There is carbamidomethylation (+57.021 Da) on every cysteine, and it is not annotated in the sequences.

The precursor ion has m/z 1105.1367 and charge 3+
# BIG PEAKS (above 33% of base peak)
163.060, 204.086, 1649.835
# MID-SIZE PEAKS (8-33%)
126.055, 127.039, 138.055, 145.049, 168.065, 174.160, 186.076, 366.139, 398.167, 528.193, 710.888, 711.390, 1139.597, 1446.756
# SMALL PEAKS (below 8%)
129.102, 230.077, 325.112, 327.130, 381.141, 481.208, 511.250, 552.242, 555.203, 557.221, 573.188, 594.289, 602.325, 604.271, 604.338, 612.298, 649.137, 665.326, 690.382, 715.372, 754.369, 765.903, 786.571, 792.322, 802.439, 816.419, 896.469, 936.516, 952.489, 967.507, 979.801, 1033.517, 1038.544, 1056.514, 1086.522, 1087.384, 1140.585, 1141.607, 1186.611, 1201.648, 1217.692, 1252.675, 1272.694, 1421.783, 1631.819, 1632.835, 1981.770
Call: DNPALTAAFTALN(+1864.63)K as its M+2 isotope - high
Modifications: an N-glycan of composition HexNAc2Hex9 on N13
Chemical formula: C134H219N19O76
Theoretical neutral mass: 3310.3856 Da
Share of listed intensity explained: 54%
Source protein: Opaque-phase-specific protein OP4 (CPAR2_407280, G8BJW0)
Order not shown by the fragments: D1-N2, F9-L12, N13-K14
Identified fragments:
936.516  y9
1217.692  y12
230.077  b2
327.130  b3
398.167  b4
511.250  b5
612.298  b6
754.369  b8
1186.611  b12
129.102  y1-H2O
381.141  b4-NH3
594.289  b6-H2O
665.326  b7-H2O
138.055  HexNAc fragment
168.065  HexNAc-2H2O
186.076  HexNAc-H2O
204.086  HexNAc
366.139  HexHexNAc
528.193  Hex2HexNAc
1446.756  Y0
1649.835  Y1

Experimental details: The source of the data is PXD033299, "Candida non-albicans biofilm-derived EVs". Sampled organism(s): Lodderomyces parapsilosis CDC317. Experimental condition: strain: CDC 317 (ATCC MYA-4646); material: biofilm-derived extracellular vesicles; medium: RPMI 1640; time: 48 h biofilm; setting: biofilm in roller bottles, 37 °C. The proteins were cleaved with trypsin. For these measurements the instrument was Q Exactive.